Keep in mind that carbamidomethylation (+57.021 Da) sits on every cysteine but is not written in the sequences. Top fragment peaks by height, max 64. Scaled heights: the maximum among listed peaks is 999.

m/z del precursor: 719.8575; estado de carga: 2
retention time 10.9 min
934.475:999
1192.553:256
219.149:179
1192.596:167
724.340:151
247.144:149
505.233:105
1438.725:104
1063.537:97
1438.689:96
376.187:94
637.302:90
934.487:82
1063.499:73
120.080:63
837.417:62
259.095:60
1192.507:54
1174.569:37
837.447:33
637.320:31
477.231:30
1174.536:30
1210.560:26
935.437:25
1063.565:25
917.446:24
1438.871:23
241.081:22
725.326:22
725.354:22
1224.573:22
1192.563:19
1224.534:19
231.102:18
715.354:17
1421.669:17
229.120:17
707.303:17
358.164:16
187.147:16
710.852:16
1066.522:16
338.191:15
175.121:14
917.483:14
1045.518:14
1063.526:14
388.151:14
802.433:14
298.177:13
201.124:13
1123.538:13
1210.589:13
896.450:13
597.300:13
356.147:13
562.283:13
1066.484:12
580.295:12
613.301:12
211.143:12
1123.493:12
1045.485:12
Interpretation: FVEEPLSGNQYR - confident
Mods: none
Calculated mass: 1437.6888 Da
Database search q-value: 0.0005
Protein's organism: Strongyloides stercoralis
Neutral mass: 1437.700 Da
Order not fixed by the main ion series: F1-V2, N9-Y11
Identified fragments:
934.475:999 = y8
1192.553:256 = n/a
219.149:179 = a2
1192.596:167 = n/a
724.340:151 = y6
247.144:149 = b2
505.233:105 = b4
1438.725:104 = n/a
1063.537:97 = n/a
1438.689:96 = n/a
376.187:94 = b3
637.302:90 = y5
934.487:82 = n/a
1063.499:73 = n/a
120.080:63 = F immonium
837.417:62 = y7
259.095:60 = EE internal
1192.507:54 = n/a
1174.569:37 = n/a
837.447:33 = n/a
637.320:31 = y11-H2O^2
477.231:30 = n/a
1174.536:30 = y10-H2O
1210.560:26 = n/a
935.437:25 = n/a
1063.565:25 = n/a
917.446:24 = y8-NH3
1438.871:23 = n/a
241.081:22 = EE-H2O internal
725.326:22 = n/a
725.354:22 = n/a
1224.573:22 = n/a
1192.563:19 = y10
1224.534:19 = n/a
231.102:18 = n/a
715.354:17 = b6
1421.669:17 = n/a
229.120:17 = VE internal
707.303:17 = y6-NH3
358.164:16 = VEE internal
187.147:16 = n/a
710.852:16 = parent-H2O^2
1066.522:16 = n/a
338.191:15 = n/a
175.121:14 = y1
917.483:14 = n/a
1045.518:14 = y9-H2O
1063.526:14 = y9
388.151:14 = n/a
802.433:14 = n/a
298.177:13 = PLS internal
201.124:13 = LS internal
1123.538:13 = n/a
1210.589:13 = n/a
896.450:13 = n/a
597.300:13 = PLSGNQ internal
356.147:13 = EEP internal
562.283:13 = n/a
1066.484:12 = n/a
580.295:12 = y4
613.301:12 = n/a
211.143:12 = PL internal
1123.493:12 = n/a
1045.485:12 = n/a

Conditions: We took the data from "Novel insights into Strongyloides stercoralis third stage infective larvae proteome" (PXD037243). The origin of the sample is Strongyloides stercoralis. enzyme=trypsin. Spectrometer: TripleTOF 5600.